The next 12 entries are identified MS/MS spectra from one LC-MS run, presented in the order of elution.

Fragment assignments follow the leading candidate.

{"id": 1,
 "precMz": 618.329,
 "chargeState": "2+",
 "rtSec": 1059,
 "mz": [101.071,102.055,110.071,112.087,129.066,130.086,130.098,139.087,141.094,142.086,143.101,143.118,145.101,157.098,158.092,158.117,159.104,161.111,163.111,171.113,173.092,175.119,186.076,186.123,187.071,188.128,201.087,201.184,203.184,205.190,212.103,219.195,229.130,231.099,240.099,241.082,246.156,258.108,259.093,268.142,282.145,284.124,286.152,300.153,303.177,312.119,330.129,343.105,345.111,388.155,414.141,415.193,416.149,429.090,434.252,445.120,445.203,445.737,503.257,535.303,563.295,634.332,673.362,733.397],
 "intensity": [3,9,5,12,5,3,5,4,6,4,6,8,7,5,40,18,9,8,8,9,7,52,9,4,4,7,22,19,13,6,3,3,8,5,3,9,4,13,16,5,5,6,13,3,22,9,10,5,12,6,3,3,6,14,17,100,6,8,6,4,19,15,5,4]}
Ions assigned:
  175.119 y1 +R
  246.156 y2 +A
  303.177 y3 +G
  503.257 y5 +AE
  673.362 y7 +AV
  434.252 b1 +(itraq8)-E
  563.295 b2 +E
  634.332 b3 +A
  733.397 b4 +V
  158.092 y1-NH3
  229.130 y2-NH3
  286.152 y3-NH3
  415.193 y4-NH3
  535.303 a2
  240.099 int. AEG-H2O
  258.108 int. AEG
  282.145 int. EAV-H2O
  300.153 int. EAV
  102.055 E immonium
  112.087 R-NH3 immonium
Candidate peptides:
1) (itraq8)-EEAVAEGAR (0.99)

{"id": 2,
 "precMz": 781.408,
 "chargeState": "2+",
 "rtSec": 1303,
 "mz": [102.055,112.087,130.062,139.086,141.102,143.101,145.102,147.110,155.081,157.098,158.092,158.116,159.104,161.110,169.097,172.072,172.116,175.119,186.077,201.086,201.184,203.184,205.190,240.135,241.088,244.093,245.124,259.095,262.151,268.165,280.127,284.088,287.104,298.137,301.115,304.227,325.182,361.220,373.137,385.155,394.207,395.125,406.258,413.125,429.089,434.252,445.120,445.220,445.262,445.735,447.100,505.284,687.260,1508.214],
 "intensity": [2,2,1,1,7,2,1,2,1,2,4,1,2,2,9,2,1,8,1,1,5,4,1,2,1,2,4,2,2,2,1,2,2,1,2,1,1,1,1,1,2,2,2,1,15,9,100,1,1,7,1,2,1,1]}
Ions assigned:
  175.119 y1 +R
  262.151 y2 +S
  361.220 y3 +V
  445.220 y8^2+
  434.252 b1 +(itraq8)-E
  505.284 b2 +A
  158.092 y1-NH3
  245.124 y2-NH3
  406.258 a1
  102.055 E immonium
  112.087 R-NH3 immonium
Candidate peptides:
1) (itraq8)-EAPAVGNEEVSR (0.90)

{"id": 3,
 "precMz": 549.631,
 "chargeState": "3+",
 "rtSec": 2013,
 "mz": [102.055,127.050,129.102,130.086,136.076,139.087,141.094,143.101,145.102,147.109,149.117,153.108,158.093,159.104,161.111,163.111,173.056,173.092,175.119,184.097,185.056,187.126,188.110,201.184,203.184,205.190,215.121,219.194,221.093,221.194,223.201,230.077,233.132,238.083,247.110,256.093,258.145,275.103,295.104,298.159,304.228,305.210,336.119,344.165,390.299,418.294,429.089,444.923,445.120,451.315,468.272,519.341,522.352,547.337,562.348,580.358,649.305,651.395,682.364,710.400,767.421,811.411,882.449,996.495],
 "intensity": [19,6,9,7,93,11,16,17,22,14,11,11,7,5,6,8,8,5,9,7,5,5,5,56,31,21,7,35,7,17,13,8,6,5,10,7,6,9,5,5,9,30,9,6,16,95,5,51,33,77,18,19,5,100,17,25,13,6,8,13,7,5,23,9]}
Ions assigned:
  451.315 y1 +K(itraq8)
  580.358 y2 +E
  651.395 y3 +A
  418.294 b1 +(itraq8)-L
  547.337 b2 +E
  710.400 b3 +Y
  767.421 b4 +G
  882.449 b5 +D
  996.495 b6 +N
  562.348 y2-H2O
  390.299 a1
  519.341 a2
  173.056 int. GD
  221.093 int. YG
  230.077 int. DN
  336.119 int. YGD
  102.055 E immonium
  136.076 Y immonium
  305.210 intact tag
Candidate peptides:
1) (itraq8)-LEYGDNAEK(itraq8) (0.99)

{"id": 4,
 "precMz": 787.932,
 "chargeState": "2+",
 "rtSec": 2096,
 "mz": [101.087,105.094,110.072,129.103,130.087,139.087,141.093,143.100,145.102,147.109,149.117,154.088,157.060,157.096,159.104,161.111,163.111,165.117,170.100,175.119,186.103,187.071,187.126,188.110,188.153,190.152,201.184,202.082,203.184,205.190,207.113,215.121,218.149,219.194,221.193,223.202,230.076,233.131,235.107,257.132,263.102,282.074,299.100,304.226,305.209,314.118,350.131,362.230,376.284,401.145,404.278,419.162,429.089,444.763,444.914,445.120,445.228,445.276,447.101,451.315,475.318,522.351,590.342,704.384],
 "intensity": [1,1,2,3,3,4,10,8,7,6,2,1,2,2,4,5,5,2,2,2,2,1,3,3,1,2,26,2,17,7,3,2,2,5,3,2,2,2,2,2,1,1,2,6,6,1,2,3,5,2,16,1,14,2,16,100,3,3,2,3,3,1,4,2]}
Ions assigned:
  451.315 y1 +K(itraq8)
  522.351 y2 +A
  404.278 b1 +(itraq8)-V
  475.318 b2 +A
  590.342 b3 +D
  704.384 b4 +N
  376.284 a1
  305.209 intact tag
Candidate peptides:
1) (itraq8)-VADNSFDAK(itraq8) (0.90)

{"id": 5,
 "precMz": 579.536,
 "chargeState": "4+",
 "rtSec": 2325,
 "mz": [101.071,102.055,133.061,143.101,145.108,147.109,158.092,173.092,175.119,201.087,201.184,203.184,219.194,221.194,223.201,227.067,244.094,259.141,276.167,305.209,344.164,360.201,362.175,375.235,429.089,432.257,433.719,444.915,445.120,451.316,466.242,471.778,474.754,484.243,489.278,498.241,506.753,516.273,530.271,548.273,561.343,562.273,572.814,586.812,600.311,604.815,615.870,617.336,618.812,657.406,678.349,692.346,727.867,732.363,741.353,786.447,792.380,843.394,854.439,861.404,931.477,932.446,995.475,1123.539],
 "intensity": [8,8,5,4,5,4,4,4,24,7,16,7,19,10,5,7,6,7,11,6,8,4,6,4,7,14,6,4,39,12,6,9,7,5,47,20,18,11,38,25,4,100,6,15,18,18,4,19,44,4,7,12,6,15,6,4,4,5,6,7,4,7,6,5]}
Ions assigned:
  175.119 y1 +R
  276.167 y2 +T
  375.235 y3 +V
  432.257 y4 +G
  489.278 y5 +G
  617.336 y6 +Q
  732.363 y7 +D
  861.404 y8 +E
  932.446 y9 +A
  360.201 b3^2+ +(itraq8)-REE
  433.719 b4^2+ +M(ox)
  995.475 b5 +E
  498.241 b5^2+
  1123.539 b6 +Q
  562.273 b6^2+
  618.812 b7^2+ +L
  692.346 b8^2+ +F
  727.867 b9^2+ +A
  792.380 b10^2+ +E
  158.092 y1-NH3
  259.141 y2-NH3
  600.311 y6-NH3
  843.394 y8-H2O
  931.477 b5-CH4SO
  173.092 int. AE-CO
  201.087 int. AE
  244.094 int. DQ
  101.071 Q immonium
  102.055 E immonium
  305.209 intact tag
Candidate peptides:
1) (itraq8)-REEM(ox)EQLFAEDQGGVTR (0.99)

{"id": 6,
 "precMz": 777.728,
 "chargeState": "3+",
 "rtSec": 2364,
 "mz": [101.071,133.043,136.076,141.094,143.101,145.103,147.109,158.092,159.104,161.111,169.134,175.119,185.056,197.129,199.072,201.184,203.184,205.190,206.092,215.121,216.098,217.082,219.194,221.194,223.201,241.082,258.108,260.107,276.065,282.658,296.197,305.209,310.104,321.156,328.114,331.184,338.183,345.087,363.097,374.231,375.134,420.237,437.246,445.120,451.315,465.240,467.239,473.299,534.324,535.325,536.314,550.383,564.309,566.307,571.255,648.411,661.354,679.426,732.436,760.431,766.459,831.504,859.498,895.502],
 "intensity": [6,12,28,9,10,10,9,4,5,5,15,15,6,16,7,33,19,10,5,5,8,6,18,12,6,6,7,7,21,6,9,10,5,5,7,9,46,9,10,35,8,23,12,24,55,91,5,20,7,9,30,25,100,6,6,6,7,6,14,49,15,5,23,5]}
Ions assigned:
  451.315 y1 +K(itraq8)
  550.383 y2 +V
  679.426 y3 +E
  766.459 y4 +S
  895.502 y5 +E
  465.240 b1 +(itraq8)-C(cam)
  564.309 b2 +V
  661.354 b3 +P
  760.431 b4 +V
  859.498 b5 +V
  437.246 a1
  536.314 a2
  732.436 a4
  831.504 a5
  169.134 int. VP-CO
  197.129 int. VP
  199.072 int. ES-H2O
  216.098 int. SQ
  217.082 int. ES
  258.108 int. QE
  260.107 int. VC(cam)
  276.065 int. C(cam)D
  296.197 int. VPV
  345.087 int. C(cam)DS-H2O
  363.097 int. C(cam)DS
  375.134 int. VC(cam)D
  571.255 int. PVVC(cam)D
  101.071 Q immonium
  133.043 C(cam) immonium
  305.209 intact tag
Candidate peptides:
1) (itraq8)-C(cam)VPVVC(cam)DSSQESEVK(itraq8) (0.99)

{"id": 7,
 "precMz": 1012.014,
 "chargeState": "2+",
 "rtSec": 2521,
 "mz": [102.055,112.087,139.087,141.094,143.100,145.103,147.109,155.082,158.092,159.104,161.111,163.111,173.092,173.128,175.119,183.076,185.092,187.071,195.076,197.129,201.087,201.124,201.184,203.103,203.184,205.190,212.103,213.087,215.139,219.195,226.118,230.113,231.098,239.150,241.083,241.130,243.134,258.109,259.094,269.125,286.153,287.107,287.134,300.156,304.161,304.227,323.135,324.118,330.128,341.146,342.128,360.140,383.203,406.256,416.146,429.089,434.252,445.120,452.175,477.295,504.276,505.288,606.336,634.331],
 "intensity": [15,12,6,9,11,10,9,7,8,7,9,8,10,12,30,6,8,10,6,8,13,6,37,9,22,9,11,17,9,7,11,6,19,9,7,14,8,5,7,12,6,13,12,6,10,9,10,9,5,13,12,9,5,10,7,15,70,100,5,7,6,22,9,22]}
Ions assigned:
  175.119 y1 +R
  304.161 y2 +E
  434.252 b1 +(itraq8)-E
  505.288 b2 +A
  634.331 b3 +E
  158.092 y1-NH3
  286.153 y2-H2O
  287.134 y2-NH3
  406.256 a1
  477.295 a2
  606.336 a3
  212.103 int. GAT-H2O
  230.113 int. GAT
  258.109 int. EGA
  300.156 int. LEG
  342.128 int. TEE-H2O
  360.140 int. TEE
  102.055 E immonium
  112.087 R-NH3 immonium
Candidate peptides:
1) (itraq8)-EAELEGATEETVRER (0.90)

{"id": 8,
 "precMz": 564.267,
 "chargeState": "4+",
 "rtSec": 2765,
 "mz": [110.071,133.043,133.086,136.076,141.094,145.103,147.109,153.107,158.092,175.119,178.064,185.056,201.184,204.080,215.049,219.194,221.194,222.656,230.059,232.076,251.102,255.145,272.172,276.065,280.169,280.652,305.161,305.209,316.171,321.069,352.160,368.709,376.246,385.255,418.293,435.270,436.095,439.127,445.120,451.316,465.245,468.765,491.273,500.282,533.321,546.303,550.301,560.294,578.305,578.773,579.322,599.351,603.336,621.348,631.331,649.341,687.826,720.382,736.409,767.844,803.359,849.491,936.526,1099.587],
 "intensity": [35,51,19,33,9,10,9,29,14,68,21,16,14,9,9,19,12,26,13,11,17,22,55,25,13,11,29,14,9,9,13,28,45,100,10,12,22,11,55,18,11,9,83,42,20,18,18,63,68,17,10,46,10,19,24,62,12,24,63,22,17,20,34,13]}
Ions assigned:
  175.119 y1 +R
  272.172 y2 +P
  385.255 y3 +I
  500.282 y4 +D
  599.351 y5 +V
  736.409 y6 +H
  368.709 y6^2+
  849.491 y7 +L
  936.526 y8 +S
  468.765 y8^2+
  1099.587 y9 +Y
  550.301 y9^2+
  687.826 y11^2+ +C(cam)D
  767.844 y12^2+ +C(cam)
  803.359 y13^2+ +A
  376.246 b1 +(itraq8)-A
  491.273 b2 +D
  578.305 b3 +S
  649.341 b4 +A
  720.382 b5 +A
  158.092 y1-NH3
  255.145 y2-NH3
  560.294 b3-H2O
  631.331 b4-H2O
  621.348 a4
  204.080 int. AC(cam)-CO
  232.076 int. AC(cam)
  251.102 int. YS
  276.065 int. C(cam)D
  321.069 int. C(cam)C(cam)
  352.160 int. HVD
  436.095 int. C(cam)C(cam)D
  439.127 int. C(cam)DY
  465.245 int. LHVD
  110.071 H immonium
  133.043 C(cam) immonium
  136.076 Y immonium
  305.209 intact tag
Candidate peptides:
1) (itraq8)-ADSAAC(cam)C(cam)DYSLHVDIPR (0.99)

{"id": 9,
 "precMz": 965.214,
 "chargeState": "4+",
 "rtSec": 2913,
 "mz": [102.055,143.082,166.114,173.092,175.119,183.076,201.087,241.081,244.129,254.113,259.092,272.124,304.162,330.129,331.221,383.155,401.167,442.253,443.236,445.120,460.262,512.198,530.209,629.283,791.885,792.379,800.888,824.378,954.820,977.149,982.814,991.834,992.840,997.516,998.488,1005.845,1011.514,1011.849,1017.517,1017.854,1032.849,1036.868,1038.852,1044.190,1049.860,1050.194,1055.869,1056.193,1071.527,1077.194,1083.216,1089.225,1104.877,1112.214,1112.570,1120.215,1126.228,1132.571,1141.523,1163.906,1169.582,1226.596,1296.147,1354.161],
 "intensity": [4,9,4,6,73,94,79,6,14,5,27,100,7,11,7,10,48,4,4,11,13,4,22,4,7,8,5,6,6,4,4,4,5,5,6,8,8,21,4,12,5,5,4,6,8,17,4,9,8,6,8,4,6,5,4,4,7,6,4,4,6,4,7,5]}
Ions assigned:
  175.119 y1 +R
  331.221 y2 +R
  166.114 y2^2+
  460.262 y3 +E
  1038.852 y27^3+
  1077.194 y28^3+ +D
  201.087 b2 +(ac)-SA
  272.124 b3 +A
  401.167 b4 +E
  530.209 b5 +E
  629.283 b6 +V
  442.253 y3-H2O
  443.236 y3-NH3
  824.378 y13-NH3^2+
  1141.523 y19-NH3^2+
  183.076 b2-H2O
  254.113 b3-H2O
  383.155 b4-H2O
  512.198 b5-H2O
  102.055 a1
  173.092 a2
  244.129 a3
  143.082 int. AA
  241.081 int. EE-H2O
  259.092 int. EE
  330.129 int. AEE
Candidate peptides:
1) (ac)-SAAEEVDGLGVVRPHYGSVLDNERLTAEEM(ox)DERR (0.90)

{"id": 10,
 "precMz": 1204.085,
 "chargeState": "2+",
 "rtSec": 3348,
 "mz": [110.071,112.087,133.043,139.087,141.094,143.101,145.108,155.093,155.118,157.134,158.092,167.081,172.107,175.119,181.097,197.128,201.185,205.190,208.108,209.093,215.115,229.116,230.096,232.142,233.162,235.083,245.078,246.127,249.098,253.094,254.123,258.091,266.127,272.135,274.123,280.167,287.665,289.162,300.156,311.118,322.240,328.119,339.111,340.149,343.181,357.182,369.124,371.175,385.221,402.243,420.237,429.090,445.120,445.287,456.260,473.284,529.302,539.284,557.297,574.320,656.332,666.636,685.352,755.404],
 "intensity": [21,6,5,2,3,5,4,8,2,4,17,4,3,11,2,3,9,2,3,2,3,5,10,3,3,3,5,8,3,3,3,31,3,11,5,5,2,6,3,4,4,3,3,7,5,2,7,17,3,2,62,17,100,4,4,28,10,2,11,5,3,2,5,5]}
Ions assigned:
  175.119 y1 +R
  232.142 y2 +G
  289.162 y3 +G
  402.243 y4 +I
  473.284 y5 +A
  420.237 b1 +(itraq8)-D
  557.297 b2 +H
  685.352 b3 +Q
  158.092 y1-NH3
  215.115 y2-NH3
  272.135 y3-NH3
  385.221 y4-NH3
  456.260 y5-NH3
  539.284 b2-H2O
  529.302 a2
  300.156 int. IDA
  357.182 int. DAIG
  371.175 int. PC(cam)I
  110.071 H immonium
  112.087 R-NH3 immonium
  133.043 C(cam) immonium
Candidate peptides:
1) (itraq8)-DHQPC(cam)IIFM(ox)DEIDAIGGR (0.90)

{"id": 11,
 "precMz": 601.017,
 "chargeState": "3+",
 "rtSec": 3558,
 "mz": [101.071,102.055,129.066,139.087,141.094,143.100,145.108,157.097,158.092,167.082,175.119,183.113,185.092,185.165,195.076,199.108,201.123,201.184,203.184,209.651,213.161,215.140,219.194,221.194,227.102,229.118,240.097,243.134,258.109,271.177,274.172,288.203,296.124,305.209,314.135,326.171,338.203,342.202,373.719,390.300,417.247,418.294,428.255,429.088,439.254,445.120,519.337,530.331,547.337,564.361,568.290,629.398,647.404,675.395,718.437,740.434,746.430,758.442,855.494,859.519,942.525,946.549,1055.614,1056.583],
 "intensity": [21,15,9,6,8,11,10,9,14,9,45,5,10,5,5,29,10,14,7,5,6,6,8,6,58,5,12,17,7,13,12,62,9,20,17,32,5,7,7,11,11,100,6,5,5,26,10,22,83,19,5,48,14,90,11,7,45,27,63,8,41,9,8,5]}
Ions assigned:
  175.119 y1 +R
  288.203 y2 +L
  417.247 y3 +E
  530.331 y4 +L
  629.398 y5 +V
  758.442 y6 +E
  855.494 y7 +P
  428.255 y7^2+
  942.525 y8 +S
  1055.614 y9 +L
  418.294 b1 +(itraq8)-L
  547.337 b2 +E
  675.395 b3 +Q
  746.430 b4 +A
  859.519 b5 +L
  946.549 b6 +S
  158.092 y1-NH3
  271.177 y2-NH3
  740.434 y6-H2O
  390.300 a1
  519.337 a2
  647.404 a3
  718.437 a4
  157.097 int. SP-CO
  167.082 int. SP-H2O
  183.113 int. LS-H2O
  185.092 int. SP
  185.165 int. VL-CO
  199.108 int. PE-CO
  201.123 int. LS
  213.161 int. VL
  215.140 int. LE-CO
  227.102 int. PE
  229.118 int. EV
  240.097 int. EQ-H2O
  243.134 int. LE
  258.109 int. EQ
  296.124 int. SPE-H2O
  314.135 int. SPE
  326.171 int. PEV
  342.202 int. EVL
  439.254 int. PEVL
  568.290 int. PEVLE
  101.071 Q immonium
  102.055 E immonium
  305.209 intact tag
Candidate peptides:
1) (itraq8)-LEQALSPEVLELR (0.99)

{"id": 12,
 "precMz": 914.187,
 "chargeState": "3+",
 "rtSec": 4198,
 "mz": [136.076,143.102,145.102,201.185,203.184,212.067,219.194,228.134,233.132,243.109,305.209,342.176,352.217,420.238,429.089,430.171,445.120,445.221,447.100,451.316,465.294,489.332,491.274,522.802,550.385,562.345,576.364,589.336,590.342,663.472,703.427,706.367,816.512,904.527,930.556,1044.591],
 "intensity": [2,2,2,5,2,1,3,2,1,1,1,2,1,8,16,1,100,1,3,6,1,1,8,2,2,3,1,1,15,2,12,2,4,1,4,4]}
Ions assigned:
  451.316 y1 +K(itraq8)
  550.385 y2 +V
  663.472 y3 +L
  420.238 b1 +(itraq8)-D
  491.274 b2 +A
  590.342 b3 +V
  703.427 b4 +L
  816.512 b5 +L
  930.556 b6 +N
  1044.591 b7 +N
  562.345 a3
  342.176 int. LNN
  305.209 intact tag
Candidate peptides:
1) (itraq8)-DAVLLNNIVQNFGM(ox)LDLVK(itraq8) (0.99)

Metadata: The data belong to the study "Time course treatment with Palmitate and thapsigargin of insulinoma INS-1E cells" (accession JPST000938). Source species: Rattus rattus. Sample details: material: INS-1E insulinoma cells; strain: INS-1E. Digested with trypsin. Data were collected with HCD fragmentation on LTQ Orbitrap Velos.